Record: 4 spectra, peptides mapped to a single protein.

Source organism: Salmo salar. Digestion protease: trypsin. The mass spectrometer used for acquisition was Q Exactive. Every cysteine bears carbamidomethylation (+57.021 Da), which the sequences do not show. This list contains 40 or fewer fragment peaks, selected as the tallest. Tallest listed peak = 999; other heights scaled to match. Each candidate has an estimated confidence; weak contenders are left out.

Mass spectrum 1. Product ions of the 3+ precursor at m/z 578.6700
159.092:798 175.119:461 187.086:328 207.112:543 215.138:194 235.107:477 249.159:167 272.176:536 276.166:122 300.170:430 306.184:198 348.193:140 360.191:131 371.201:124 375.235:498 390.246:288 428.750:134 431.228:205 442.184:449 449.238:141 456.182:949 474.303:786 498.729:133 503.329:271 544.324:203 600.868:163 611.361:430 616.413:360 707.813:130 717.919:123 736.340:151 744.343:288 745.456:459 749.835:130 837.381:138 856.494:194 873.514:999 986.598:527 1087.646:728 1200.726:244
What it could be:
  LWAYLTIQELLSKR - very strong
Peaks accounted for: 873.514 is y7; 159.092 is W immonium; 1087.646 is y9; 207.112 is int(AY-CO); 272.176 is a2; 986.598 is y8; 235.107 is int(AY); 175.119 is y1; 745.456 is y6; 300.170 is b2; 616.413 is y5; 390.246 is y3; 503.329 is y4; 1200.726 is y10; 544.324 is y9^2; 215.138 is int(LT); 856.494 is y7-NH3; 600.868 is y10^2; 449.238 is int(AYLT); 348.193 is int(AYL); 428.750 is y7-NH3^2; 717.919 is y12^2

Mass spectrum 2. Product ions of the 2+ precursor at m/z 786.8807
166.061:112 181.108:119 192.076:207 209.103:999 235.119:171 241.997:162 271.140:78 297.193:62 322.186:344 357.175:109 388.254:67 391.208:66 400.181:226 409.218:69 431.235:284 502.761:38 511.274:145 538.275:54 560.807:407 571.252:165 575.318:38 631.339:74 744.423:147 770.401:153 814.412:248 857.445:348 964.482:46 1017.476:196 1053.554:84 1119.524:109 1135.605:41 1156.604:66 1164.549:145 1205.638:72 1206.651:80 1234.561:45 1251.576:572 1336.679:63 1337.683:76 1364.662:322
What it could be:
  AHISFCPTLDQQR - very strong
Peaks accounted for: 209.103 is b2; 1251.576 is y10; 857.445 is y7; 322.186 is b3; 1364.662 is y11; 431.235 is y3; 1017.476 is y8; 1164.549 is y9; 181.108 is a2; 357.175 is int(LDQ); 409.218 is b4; 391.208 is b4-H2O; 538.275 is b5-H2O

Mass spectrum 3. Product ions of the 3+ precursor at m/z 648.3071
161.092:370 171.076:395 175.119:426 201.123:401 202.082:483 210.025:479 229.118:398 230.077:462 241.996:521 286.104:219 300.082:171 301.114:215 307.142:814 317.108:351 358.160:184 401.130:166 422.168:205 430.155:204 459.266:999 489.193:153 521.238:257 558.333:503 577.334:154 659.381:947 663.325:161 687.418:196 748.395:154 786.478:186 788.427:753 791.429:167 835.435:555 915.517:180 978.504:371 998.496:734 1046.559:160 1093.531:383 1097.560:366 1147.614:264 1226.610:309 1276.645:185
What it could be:
  STDNAEVEVYSVKVDCK - very strong
Peaks accounted for: 307.142 is y2; 998.496 is y8; 835.435 is y7; 171.076 is b2-H2O; 161.092 is a2; 1097.560 is y9; 1226.610 is y10; 521.238 is y4; 286.104 is b3-H2O; 301.114 is int(DNA); 422.168 is y3; 430.155 is int(DNAE); 358.160 is int(EVE); 401.130 is b4-NH3; 748.395 is y6; 489.193 is b5

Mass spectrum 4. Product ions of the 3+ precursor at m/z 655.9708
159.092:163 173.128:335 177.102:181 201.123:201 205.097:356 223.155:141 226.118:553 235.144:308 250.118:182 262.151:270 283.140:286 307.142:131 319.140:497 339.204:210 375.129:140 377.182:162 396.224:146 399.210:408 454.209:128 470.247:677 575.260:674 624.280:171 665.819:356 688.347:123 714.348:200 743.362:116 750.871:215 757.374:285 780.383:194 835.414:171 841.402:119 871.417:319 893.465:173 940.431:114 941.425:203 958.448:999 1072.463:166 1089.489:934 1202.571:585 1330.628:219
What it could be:
  FGNYGPQLMSNTWAHSR - very strong
Peaks accounted for: 958.448 is y8; 1089.489 is y9; 470.247 is y4; 1202.571 is y10; 226.118 is int(PQ); 319.140 is b3; 399.210 is y3; 665.819 is y11^2; 205.097 is b2; 871.417 is y7; 283.140 is int(GPQ); 757.374 is y6; 262.151 is y2; 1330.628 is y11; 339.204 is int(PQL); 941.425 is y8-NH3; 714.348 is y12^2; 177.102 is a2; 1072.463 is y9-NH3; 159.092 is W immonium; 396.224 is int(GPQL); 940.431 is y8-H2O

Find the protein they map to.
Inter-alpha-trypsin inhibitor heavy chain H3 (LOC106582936, A0A1S3P3C3).

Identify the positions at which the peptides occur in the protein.
STDNAEVEVYSVKVDCK (47-63), AHISFCPTLDQQR (231-243), LWAYLTIQELLSKR (577-590), FGNYGPQLMSNTWAHSR (652-668).

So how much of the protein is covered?
61 of 920 residues; coverage 7%.